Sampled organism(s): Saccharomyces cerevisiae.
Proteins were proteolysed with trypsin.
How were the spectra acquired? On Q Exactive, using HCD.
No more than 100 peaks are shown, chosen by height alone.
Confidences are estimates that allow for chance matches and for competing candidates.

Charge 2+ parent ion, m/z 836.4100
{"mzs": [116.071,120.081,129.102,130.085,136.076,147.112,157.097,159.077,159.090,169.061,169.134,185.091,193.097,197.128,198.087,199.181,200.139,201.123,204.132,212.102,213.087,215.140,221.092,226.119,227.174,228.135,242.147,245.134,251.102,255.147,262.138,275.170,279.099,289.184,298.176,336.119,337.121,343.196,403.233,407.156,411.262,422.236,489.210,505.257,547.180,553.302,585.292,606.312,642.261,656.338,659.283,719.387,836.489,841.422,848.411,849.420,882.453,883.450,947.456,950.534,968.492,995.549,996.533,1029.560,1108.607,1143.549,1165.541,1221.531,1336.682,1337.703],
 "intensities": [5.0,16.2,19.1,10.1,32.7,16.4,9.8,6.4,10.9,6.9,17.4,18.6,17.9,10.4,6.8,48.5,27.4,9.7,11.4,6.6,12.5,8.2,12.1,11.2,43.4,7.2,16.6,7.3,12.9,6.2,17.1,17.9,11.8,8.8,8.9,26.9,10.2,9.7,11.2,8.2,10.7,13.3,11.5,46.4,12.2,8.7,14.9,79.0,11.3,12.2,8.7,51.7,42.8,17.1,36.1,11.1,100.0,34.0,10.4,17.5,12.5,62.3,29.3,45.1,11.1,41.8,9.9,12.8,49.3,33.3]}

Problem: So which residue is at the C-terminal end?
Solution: It is lysine (K).

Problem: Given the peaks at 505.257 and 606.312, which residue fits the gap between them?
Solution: Observed 101.055, residue mass 101.048, matched to threonine (T).

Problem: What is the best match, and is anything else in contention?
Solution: STM[Oxidation]GGNLLYLTGSVDK (90%)

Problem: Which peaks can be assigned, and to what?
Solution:
ion	m/z
y8	882.453
y6	606.312
y9	995.549
y7	719.387
y13	1336.682
y5	505.257
y8 iso1	883.450
Y immonium	136.076
b3	336.119
y1-H2O	129.102
y2	262.138
y1	147.112
b6-NH3	547.180
y10	1108.607
b3 iso1	337.121
y1-NH3	130.085
y3-H2O	343.196
b7-H2O	659.283